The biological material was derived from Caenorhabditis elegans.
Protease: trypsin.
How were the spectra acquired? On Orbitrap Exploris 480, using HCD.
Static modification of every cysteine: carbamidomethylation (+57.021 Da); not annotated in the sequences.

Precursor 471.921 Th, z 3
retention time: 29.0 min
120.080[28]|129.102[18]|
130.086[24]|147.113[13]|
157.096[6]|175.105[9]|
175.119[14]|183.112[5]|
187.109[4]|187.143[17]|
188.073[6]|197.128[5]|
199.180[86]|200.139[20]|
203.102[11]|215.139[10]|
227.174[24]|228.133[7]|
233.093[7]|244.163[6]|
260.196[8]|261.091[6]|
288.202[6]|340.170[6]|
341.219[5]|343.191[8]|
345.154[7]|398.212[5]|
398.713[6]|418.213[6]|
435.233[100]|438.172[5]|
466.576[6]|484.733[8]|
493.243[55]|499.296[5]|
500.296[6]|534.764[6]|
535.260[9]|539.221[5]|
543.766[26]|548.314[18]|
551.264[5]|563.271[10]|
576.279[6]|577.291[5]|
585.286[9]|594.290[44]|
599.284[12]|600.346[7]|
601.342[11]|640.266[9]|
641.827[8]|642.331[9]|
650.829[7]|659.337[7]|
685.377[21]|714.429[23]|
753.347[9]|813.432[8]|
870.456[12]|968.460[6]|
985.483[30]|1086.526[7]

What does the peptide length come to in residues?
Peptide length = 12 residues.

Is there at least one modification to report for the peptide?
Yes. To be listed: deamidation on N5.

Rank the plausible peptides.
LLTTN[+0.9840]GQHIPYR [secure, 99%]

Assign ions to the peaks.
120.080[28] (none)|129.102[18] (none)|
130.086[24] (none)|147.113[13] (none)|
157.096[6] (none)|175.105[9] (TT-CO internal)|
175.119[14] (y1)|183.112[5] (none)|
187.109[4] (none)|187.143[17] (LT-CO internal)|
188.073[6] (none)|197.128[5] (LT-H2O internal)|
199.180[86] (a2)|200.139[20] (none)|
203.102[11] (TT internal)|215.139[10] (LT internal)|
227.174[24] (b2)|228.133[7] (none)|
233.093[7] (none)|244.163[6] (none)|
260.196[8] (none)|261.091[6] (none)|
288.202[6] (none)|340.170[6] (none)|
341.219[5] (none)|343.191[8] (y5 2+)|
345.154[7] (none)|398.212[5] (none)|
398.713[6] (y6-NH3 2+)|418.213[6] (y3-NH3)|
435.233[100] (y3)|438.172[5] (N[+0.9840]GQH internal)|
466.576[6] (none)|484.733[8] (y8-NH3 2+)|
493.243[55] (y8 2+)|499.296[5] (none)|
500.296[6] (none)|534.764[6] (y9-H2O 2+)|
535.260[9] (y9-NH3 2+)|539.221[5] (none)|
543.766[26] (y9 2+)|548.314[18] (y4)|
551.264[5] (none)|563.271[10] (none)|
576.279[6] (none)|577.291[5] (none)|
585.286[9] (y10-H2O 2+)|594.290[44] (y10 2+)|
599.284[12] (none)|600.346[7] (none)|
601.342[11] (none)|640.266[9] (none)|
641.827[8] (y11-H2O 2+)|642.331[9] (y11-H2O 2+ isotope)|
650.829[7] (y11 2+)|659.337[7] (none)|
685.377[21] (y5)|714.429[23] (none)|
753.347[9] (none)|813.432[8] (y6)|
870.456[12] (y7)|968.460[6] (y8-NH3)|
985.483[30] (y8)|1086.526[7] (y9)

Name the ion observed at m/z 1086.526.
m/z 1086.526 = y9; the last 9 residues (TNGQHIPYR), charge 1+.

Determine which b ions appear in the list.
b2.

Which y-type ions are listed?
y1, y3, y4, y5, y6, y7, y8, y9, y10 and y11.

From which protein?
Kinesin-like protein (bmk-1, G5ECF4), residues 292 to 303.